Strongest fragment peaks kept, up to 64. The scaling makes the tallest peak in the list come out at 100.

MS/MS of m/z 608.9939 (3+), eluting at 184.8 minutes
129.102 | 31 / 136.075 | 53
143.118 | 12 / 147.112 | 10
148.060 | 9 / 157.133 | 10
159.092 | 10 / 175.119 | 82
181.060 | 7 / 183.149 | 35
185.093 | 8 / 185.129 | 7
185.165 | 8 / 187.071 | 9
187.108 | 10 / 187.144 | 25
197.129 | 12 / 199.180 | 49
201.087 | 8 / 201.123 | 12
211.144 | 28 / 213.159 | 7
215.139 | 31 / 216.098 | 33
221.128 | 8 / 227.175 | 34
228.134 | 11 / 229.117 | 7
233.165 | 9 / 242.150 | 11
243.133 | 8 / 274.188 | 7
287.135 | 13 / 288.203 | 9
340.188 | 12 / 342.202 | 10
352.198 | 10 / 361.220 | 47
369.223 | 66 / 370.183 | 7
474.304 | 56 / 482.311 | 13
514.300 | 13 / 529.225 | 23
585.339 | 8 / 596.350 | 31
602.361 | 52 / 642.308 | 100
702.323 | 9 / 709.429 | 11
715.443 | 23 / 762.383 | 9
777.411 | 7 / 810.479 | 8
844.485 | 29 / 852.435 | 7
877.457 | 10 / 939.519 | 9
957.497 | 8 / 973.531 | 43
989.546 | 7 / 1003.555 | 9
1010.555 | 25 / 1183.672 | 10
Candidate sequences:
1. SQALAC[Carbamidomethyl]AIAETLNIPPR: near certain, 99%
Modified residues: carbamidomethylation on C6; Elemental formula: C78H133N23O25S; Mass error: +1.9 ppm; Share of listed intensity explained: 24%; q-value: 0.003; Precursor neutral mass: 1823.960 Da; Order not fixed by the main ion series: S1-Q2, L4-A7
What each peak is:
ion	m/z
y1	175.119
y3	369.223
b2	216.098
y5	596.350
y9	1010.555
y4	482.311
b3	287.135
y6	709.429
y3-17	352.198
b7	702.323
y8	939.519
y7	810.479

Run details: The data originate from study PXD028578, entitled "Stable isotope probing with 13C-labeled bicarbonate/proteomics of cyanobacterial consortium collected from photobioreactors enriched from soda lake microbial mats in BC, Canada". The origin of the sample is Phormidium sp. OSCR. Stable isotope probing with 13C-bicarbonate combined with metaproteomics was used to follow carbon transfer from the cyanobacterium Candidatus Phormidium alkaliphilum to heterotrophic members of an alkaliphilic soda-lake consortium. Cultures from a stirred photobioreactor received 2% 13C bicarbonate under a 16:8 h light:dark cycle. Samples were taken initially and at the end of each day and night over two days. Sample details: material: cell pellet; treatment: 13C-bicarbonate (2% 13C); setting: stirred photobioreactor, 16:8 h light:dark. Digestion enzyme: trypsin. Fragmentation by HCD; spectra measured on Q Exactive.